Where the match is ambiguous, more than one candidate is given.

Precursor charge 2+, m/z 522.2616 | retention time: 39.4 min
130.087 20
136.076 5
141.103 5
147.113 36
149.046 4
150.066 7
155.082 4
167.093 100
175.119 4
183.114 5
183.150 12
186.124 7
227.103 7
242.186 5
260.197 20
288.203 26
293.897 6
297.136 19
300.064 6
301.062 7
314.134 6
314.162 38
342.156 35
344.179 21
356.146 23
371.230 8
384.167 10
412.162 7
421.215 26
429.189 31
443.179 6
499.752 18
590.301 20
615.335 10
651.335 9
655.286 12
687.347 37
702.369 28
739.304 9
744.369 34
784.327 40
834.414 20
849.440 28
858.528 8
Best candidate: [Carbamidomethyl]-HFSPEELK - likely; alternatively H[Carbamidomethyl]FSPEELK - long shot
From protein: Alpha-crystallin B chain (Cryab, P23927)
Peak identities (top candidate): y1-NH3 = 130.09, y1 = 147.11, a1 = 167.09, internal PE = 227.10, y2-H2O = 242.19, y2 = 260.20, internal SPE = 314.13, a2 = 314.16, b2 = 342.16, internal PEE = 356.15, y3-H2O = 371.23, b3 = 429.19, internal SPEE = 443.18, y5 = 615.34, b5 = 655.29, y6 = 702.37, b6 = 784.33, y7 = 849.44

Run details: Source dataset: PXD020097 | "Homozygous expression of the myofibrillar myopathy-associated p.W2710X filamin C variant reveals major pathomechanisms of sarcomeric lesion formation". Sample source (organism): Mus musculus. The sample: material: soleus muscle fiber sarcoplasm, laser-microdissected; extract: tryptic digest. Digestion: trypsin. Recorded on Q Exactive.